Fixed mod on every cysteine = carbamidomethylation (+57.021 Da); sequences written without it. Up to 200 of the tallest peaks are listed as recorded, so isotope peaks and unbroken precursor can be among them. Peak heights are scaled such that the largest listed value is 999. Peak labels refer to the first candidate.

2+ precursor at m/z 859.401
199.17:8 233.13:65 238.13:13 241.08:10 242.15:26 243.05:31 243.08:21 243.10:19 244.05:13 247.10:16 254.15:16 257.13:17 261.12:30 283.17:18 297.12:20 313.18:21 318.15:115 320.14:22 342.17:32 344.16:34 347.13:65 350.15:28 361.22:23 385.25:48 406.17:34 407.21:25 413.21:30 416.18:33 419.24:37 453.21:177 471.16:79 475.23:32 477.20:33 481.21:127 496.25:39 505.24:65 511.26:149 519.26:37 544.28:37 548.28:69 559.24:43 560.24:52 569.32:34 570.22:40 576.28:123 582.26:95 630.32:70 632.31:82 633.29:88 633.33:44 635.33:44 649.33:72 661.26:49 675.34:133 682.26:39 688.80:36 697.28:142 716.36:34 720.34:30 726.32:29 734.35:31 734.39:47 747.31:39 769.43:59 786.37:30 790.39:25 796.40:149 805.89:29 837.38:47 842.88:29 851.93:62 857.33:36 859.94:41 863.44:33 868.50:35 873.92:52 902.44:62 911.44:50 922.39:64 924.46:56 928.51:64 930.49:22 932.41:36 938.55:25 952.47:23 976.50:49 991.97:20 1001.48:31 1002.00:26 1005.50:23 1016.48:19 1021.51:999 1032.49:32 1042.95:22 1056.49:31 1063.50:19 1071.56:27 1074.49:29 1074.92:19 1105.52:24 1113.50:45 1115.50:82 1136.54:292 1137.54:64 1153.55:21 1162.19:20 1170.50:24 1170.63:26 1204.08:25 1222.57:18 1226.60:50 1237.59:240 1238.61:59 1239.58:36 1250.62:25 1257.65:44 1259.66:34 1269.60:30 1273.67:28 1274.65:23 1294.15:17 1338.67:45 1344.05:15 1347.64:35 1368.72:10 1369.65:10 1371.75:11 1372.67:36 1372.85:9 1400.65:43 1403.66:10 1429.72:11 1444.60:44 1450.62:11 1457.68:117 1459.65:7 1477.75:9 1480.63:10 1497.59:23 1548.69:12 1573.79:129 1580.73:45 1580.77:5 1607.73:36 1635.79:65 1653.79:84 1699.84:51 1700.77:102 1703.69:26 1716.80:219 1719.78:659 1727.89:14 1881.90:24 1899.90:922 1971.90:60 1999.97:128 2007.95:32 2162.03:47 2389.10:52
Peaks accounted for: 233.13 = a2; 254.15 = b3-CH4SO; 261.12 = b2; 318.15 = b3; 419.24 = y3; 477.20 = YTDP internal; 481.21 = b4; 511.26 = y8²⁺; 548.28 = y4; 582.26 = b5; 632.31 = y5-NH3; 633.29 = b6-CH4SO; 649.33 = y5; 697.28 = b6; 716.36 = PQFTEL internal; 720.34 = y12-H2O²⁺; 796.40 = y6; 922.39 = b8; 924.46 = y7; 1021.51 = y8; 1136.54 = y9; 1137.54 = y9 iso1; 1170.50 = b10; 1237.59 = y10; 1400.65 = y11; 1457.68 = y12
Suggested sequence: M[+15.9949]LGYTDPQFTELMR (confident)
Modifications: oxidation on M1; Chemical formula: C75H116N18O24S2; Monoisotopic mass: 1716.7851 Da; Termini: one end was not made by the enzyme

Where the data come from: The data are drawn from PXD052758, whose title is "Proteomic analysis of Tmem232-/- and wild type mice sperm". Source species: Mus musculus. Proteins were proteolysed with trypsin. MS used: timsTOF Pro. Fragment peaks have been charge-reduced to 1+ wherever their charge could be determined.